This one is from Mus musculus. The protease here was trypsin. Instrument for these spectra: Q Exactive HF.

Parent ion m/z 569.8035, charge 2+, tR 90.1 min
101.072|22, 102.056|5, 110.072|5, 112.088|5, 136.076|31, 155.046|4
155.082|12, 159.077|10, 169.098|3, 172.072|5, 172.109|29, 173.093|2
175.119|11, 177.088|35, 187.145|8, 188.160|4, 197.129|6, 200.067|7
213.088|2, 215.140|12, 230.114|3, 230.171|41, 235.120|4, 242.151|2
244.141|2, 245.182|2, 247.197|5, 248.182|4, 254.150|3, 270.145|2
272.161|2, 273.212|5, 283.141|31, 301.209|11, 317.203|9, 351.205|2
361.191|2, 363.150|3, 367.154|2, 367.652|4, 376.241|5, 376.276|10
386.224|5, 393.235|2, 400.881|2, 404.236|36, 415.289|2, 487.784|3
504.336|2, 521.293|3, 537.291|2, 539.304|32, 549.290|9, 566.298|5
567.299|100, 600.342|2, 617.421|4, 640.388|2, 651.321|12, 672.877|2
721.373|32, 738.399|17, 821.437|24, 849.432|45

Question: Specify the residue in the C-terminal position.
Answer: The residue is glycine (G).

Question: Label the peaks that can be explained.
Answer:
* 101.072 = immonium Q
* 136.076 = immonium Y
* 155.082 = internal PG
* 159.077 = y2-H2O
* 177.088 = y2
* 187.145 = internal IT-CO
* 197.129 = internal IT-H2O
* 215.140 = internal IT
* 230.171 = tag ion
* 242.151 = internal QI
* 272.161 = y3-H2O
* 283.141 = internal PGQ
* 317.203 = b1
* 376.241 = a2
* 386.224 = b2-H2O
* 404.236 = b2
* 539.304 = a3
* 549.290 = b3-H2O
* 567.299 = b3
* 721.373 = b5
* 821.437 = a6
* 849.432 = b6

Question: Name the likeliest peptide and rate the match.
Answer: (+229.16)-SSYPGQITG - 0.99

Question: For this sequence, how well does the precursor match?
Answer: Since the calculated m/z is 569.8007, the error works out to +4.9 ppm.

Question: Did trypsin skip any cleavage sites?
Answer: It has none.

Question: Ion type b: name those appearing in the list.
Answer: b1, b2, b3, b5 and b6.

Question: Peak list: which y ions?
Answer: y2.